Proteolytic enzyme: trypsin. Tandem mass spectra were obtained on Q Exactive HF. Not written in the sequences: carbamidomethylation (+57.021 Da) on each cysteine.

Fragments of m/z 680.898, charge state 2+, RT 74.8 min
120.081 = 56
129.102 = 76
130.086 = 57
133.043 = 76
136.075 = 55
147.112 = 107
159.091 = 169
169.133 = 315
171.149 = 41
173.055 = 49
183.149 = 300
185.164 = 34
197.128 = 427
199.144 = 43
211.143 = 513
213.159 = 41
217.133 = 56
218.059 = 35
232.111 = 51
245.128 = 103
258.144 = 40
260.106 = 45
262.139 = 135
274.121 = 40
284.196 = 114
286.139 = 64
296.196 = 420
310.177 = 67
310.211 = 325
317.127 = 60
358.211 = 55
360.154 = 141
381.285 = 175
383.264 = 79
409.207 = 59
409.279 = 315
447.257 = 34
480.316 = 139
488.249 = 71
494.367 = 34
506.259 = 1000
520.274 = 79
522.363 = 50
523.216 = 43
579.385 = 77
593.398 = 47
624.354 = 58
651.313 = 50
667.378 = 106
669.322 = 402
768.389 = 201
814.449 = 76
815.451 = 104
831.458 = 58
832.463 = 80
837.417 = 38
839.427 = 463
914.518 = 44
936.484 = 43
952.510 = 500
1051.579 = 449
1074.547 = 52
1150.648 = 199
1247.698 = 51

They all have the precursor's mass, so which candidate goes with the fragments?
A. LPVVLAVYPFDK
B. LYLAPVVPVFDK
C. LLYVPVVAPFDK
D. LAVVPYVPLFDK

Answer: A
Per candidate, the matched b and y ions number 17 for A, 5 for B, 6 for C and 8 for D.

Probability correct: 0.99
Peaks accounted for:
m/z 120.081: imm. F
m/z 129.102: y1-H2O
m/z 130.086: y1-NH3
m/z 136.075: imm. Y
m/z 147.112: y1
m/z 169.133: PV-CO internal
m/z 171.149: VV-CO internal
m/z 183.149: a2
m/z 185.164: VL-CO internal
m/z 197.128: PV internal
m/z 199.144: VV internal
m/z 211.143: b2
m/z 213.159: VL internal
m/z 217.133: PF-CO internal
m/z 245.128: PF internal
m/z 262.139: y2
m/z 284.196: VLA internal
m/z 296.196: PVV internal
m/z 310.211: b3
m/z 360.154: PFD internal
m/z 381.285: a4
m/z 383.264: VVLA internal
m/z 409.207: y3
m/z 409.279: b4
m/z 447.257: LAVY internal
m/z 480.316: PVVLA internal
m/z 488.249: y4-H2O
m/z 494.367: a5
m/z 506.259: y4
m/z 522.363: b5
m/z 523.216: YPFD internal
m/z 579.385: PVVLAV internal
m/z 593.398: b6
m/z 624.354: y11++
m/z 651.313: y5-H2O
m/z 669.322: y5
m/z 768.389: y6
m/z 839.427: y7
m/z 952.510: y8
m/z 1051.579: y9
m/z 1150.648: y10
m/z 1247.698: y11